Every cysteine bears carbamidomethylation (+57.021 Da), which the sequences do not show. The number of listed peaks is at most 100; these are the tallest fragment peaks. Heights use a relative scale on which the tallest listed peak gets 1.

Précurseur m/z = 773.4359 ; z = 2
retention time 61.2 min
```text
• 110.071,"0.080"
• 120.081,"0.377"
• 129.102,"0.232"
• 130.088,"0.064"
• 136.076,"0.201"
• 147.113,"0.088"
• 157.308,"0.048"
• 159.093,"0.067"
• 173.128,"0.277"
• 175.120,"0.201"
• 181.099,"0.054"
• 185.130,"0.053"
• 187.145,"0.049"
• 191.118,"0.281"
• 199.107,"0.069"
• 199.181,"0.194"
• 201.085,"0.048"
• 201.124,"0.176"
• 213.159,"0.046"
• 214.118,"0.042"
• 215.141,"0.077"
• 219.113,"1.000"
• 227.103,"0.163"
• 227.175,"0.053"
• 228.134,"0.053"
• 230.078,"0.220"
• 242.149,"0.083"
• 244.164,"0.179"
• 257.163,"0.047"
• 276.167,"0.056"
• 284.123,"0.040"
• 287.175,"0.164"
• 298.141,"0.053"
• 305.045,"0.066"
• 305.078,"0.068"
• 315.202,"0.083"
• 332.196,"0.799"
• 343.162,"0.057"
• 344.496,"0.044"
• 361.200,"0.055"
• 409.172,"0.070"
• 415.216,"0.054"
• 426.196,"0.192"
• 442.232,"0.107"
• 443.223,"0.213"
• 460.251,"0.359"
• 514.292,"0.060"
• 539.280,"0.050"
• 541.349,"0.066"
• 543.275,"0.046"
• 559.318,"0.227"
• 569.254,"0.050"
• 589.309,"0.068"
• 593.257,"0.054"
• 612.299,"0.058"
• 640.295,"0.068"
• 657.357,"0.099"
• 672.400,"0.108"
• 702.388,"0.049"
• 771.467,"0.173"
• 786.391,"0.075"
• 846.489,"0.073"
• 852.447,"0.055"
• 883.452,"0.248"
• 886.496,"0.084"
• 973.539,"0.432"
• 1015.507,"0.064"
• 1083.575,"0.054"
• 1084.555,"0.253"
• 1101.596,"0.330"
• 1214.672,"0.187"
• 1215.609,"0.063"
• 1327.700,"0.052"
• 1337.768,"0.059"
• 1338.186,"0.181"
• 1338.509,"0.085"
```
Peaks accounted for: 147.11 (y1+), 460.25 (y4+), 559.32 (y5+), 672.40 (y6+), 771.47 (y7+), 886.50 (y8+), 973.54 (y9+), 1101.60 (y10+), 219.11 (b2+), 332.20 (b3+), 1214.67 (b11+), 129.10 (y1-H2O+), 130.09 (y1-NH3+), 257.16 (y2-H2O+), 443.22 (y4-NH3+), 1083.58 (y10-H2O+), 1084.56 (y10-NH3+), 191.12 (a2+), 185.13 (int AL), 199.18 (int LL-CO), 213.16 (int VL), 227.18 (int LL), 228.13 (int VQ), 242.15 (int LQ), 415.22 (int SDVL), 120.08 (immonium F)
Peptide matches:
- FALLQSDVLVQGQK (prob. 0.99)
Matched intensity: 56%
Cleavages seen: 11 of 13
From protein: Fatty acid synthase subunit beta (SMACR_00840, A0A8S8ZKQ6)
Protein positions: 1173-1186
Taxon: Sordaria macrospora
Order not shown by the fragments: F1-A2, G12-Q13

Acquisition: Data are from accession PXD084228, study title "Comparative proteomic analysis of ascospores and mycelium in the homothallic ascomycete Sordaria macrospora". The sample analysed here came from Sordaria macrospora. The sample: genotype: wild type; medium: SWG medium. Enzymatic digestion was performed using trypsin. These are HCD spectra acquired on Q Exactive HF.